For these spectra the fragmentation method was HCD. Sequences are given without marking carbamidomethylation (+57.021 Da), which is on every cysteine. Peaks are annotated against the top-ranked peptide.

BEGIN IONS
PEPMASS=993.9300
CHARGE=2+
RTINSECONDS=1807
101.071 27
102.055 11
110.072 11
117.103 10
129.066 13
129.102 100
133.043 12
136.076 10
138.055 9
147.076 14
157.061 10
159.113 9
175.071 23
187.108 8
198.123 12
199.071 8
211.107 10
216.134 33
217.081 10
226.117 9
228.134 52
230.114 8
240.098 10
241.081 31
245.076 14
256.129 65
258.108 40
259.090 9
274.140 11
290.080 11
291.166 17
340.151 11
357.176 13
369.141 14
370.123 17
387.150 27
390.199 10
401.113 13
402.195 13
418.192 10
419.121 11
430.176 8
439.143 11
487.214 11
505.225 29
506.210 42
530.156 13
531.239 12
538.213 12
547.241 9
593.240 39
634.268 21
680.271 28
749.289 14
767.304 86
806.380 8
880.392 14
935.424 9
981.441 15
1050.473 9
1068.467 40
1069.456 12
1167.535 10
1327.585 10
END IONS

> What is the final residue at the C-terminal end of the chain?
Aspartate, D.

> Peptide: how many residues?
Its length is 18 residues.

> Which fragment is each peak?
506.210 y4 | 593.240 y5 +S | 680.271 y6 +S | 767.304 y7 +S | 880.392 y8 +I | 981.441 y9 +T | 1068.467 y10 +S | 1167.535 y11 +V | 1327.585 y12 +C | 175.071 b2 +SS | 274.140 b3 +V | 402.195 b4 +Q | 531.239 b5 +E | 245.076 y2-H2O | 749.289 y7-H2O | 1050.473 y10-H2O | 157.061 b2-H2O | 256.129 b3-H2O | 147.076 a2 | 357.176 int. VQE | 369.141 int. QEE-H2O | 387.150 int. QEE | 390.199 int. SSSK | 401.113 int. EEC-H2O | 418.192 int. SSKD | 419.121 int. EEC | 101.071 imm Q | 102.055 imm E | 133.043 imm C(cam)

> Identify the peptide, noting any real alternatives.
* SSVQEECVSTISSSKDED: confident

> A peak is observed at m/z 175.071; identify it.
The peak at m/z 175.071 comes from b2, that is, the first 2 residues (SS), charge 1+.

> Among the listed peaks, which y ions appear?
y4, y5, y6, y7, y8, y9, y10, y11 and y12.

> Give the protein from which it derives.
tRNA methyltransferase 10 homolog C (TRMT10C, Q7L0Y3), residues 72 to 89.